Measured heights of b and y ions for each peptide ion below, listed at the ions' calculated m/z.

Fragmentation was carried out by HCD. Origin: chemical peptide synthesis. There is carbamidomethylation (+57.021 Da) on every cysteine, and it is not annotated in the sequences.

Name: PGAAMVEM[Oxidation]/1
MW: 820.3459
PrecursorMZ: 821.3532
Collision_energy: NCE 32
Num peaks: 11
155.081 8 b(2)
166.053 25 y(1)
226.119 46 b(3)
295.096 18 y(2)
297.156 87 b(4)
394.164 8 y(3)
428.196 100 b(5)
525.205 4 y(4)
527.265 37 b(6)
596.242 2 y(5)
656.307 16 b(7)

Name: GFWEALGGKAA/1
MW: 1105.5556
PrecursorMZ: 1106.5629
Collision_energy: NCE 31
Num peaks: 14
289.187 19 y(3)
346.208 23 y(4)
391.176 39 b(3)
403.230 64 y(5)
516.314 41 y(6)
520.219 58 b(4)
587.351 50 y(7)
591.256 100 b(5)
704.340 35 b(6)
761.362 28 b(7)
818.383 21 b(8)
902.473 17 y(9)
946.478 11 b(9)
1017.515 74 b(10)

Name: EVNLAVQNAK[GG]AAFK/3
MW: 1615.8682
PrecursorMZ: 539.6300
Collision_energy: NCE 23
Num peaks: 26
147.113 3 y(1)
183.113 11 y(3)^2+
229.118 9 b(2)
294.181 4 y(2)
339.700 3 y(5)^2+
343.161 4 b(3)
365.218 3 y(3)
375.219 3 y(6)^2+
432.240 8 y(7)^2+
436.255 9 y(4)
456.245 2 b(4)
496.270 22 y(8)^2+
527.282 4 b(5)
545.804 54 y(9)^2+
581.322 100 y(10)^2+
626.351 2 b(6)
637.864 25 y(11)^2+
678.393 8 y(5)
694.886 48 y(12)^2+
744.420 2 y(13)^2+
749.430 4 y(6)
863.473 11 y(7)
868.452 1 b(8)
991.532 6 y(8)
1090.600 2 y(9)
1161.637 2 y(10)

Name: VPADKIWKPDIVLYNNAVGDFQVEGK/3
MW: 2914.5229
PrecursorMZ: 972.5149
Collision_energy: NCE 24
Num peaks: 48
147.113 2 y(1)
197.128 7 b(2)
204.134 21 y(2)
268.166 2 b(3)
333.177 23 y(3)
383.193 9 b(4)
432.245 14 y(4)
511.287 12 b(5)
560.304 7 y(5)
575.816 5 b(10)^2+
624.372 23 b(6)
632.358 21 b(11)^2+
681.893 26 b(12)^2+
707.372 16 y(6)
720.841 5 y(13)^2+
738.435 47 b(13)^2+
777.383 7 y(14)^2+
810.451 23 b(7)
819.966 35 b(14)^2+
822.399 12 y(7)
876.988 26 b(15)^2+
879.421 100 y(8)
934.009 23 b(16)^2+
938.546 12 b(8)
940.973 2 y(17)^2+
969.528 51 b(17)^2+
978.489 63 y(9)
989.499 7 y(18)^2+
1019.062 42 b(18)^2+
1047.573 5 b(19)^2+
1049.526 33 y(10)
1053.547 7 y(19)^2+
1105.086 7 b(20)^2+
1146.587 9 y(20)^2+
1163.569 26 y(11)
1178.620 2 b(21)^2+
1203.129 5 y(21)^2+
1242.650 7 b(22)^2+
1263.710 5 b(11)
1277.612 30 y(12)
1292.184 9 b(23)^2+
1356.705 12 b(24)^2+
1360.208 5 y(24)^2+
1362.778 9 b(12)
1440.675 26 y(13)
1475.862 7 b(13)
1553.759 12 y(14)
1638.925 2 b(14)

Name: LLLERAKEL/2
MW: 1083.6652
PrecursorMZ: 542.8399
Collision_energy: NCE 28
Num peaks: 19
132.102 4 y(1)
227.175 43 b(2)
261.145 5 y(2)
340.259 4 b(3)
389.239 3 y(3)
412.771 4 b(7)^2+
429.756 26 y(7)^2+
460.277 2 y(4)
469.302 1 b(4)
477.293 58 b(8)^2+
486.298 49 y(8)^2+
616.378 8 y(5)
625.403 4 b(5)
696.440 4 b(6)
745.420 28 y(6)
824.535 34 b(7)
858.504 100 y(7)
953.578 4 b(8)
971.588 19 y(8)

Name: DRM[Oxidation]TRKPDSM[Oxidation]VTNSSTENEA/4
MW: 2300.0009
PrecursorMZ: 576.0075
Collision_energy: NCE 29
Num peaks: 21
219.098 17 y(2)
333.140 29 y(3)
450.548 36 b(11)^3+
484.231 73 b(12)^3+
508.751 29 b(8)^2+
522.245 100 b(13)^3+
551.256 93 b(14)^3+
580.266 37 b(15)^3+
613.949 16 b(16)^3+
625.784 30 b(10)^2+
656.963 46 b(17)^3+
675.319 51 b(11)^2+
677.298 20 y(18)^3+
694.977 43 b(18)^3+
725.842 44 b(12)^2+
737.992 20 b(19)^3+
782.864 59 b(13)^2+
826.380 39 b(14)^2+
869.896 41 b(15)^2+
920.420 37 b(16)^2+
984.941 36 b(17)^2+

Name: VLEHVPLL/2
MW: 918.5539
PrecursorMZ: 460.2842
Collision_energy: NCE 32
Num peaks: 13
132.102 57 y(1)
213.160 6 b(2)
245.186 11 y(2)
289.668 8 b(5)^2+
338.195 6 b(6)^2+
342.239 15 y(3)
441.307 3 y(4)
479.261 64 b(4)
578.330 100 b(5)
675.382 17 b(6)
707.409 3 y(6)
788.466 14 b(7)
820.493 2 y(7)

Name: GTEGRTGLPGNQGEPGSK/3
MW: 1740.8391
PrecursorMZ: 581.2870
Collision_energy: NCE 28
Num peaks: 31
147.113 5 y(1)
159.076 7 b(2)
234.145 3 y(2)
291.166 2 y(3)
351.674 2 y(7)^2+
386.701 3 b(8)^2+
388.219 49 y(4)
408.696 3 y(8)^2+
435.227 5 b(9)^2+
463.738 2 b(10)^2+
485.733 89 y(10)^2+
501.242 4 b(5)
517.262 2 y(5)
520.760 4 b(11)^2+
570.786 1 y(12)^2+
574.283 34 y(6)
584.789 6 b(12)^2+
602.289 2 b(6)
613.300 3 b(13)^2+
659.311 10 b(7)
677.821 1 b(14)^2+
699.360 1 y(14)^2+
702.342 12 y(7)
727.871 10 y(15)^2+
772.395 100 b(8)
792.392 22 y(16)^2+
816.385 10 y(8)
873.406 18 y(9)
926.469 9 b(10)
970.459 16 y(10)
1040.512 6 b(11)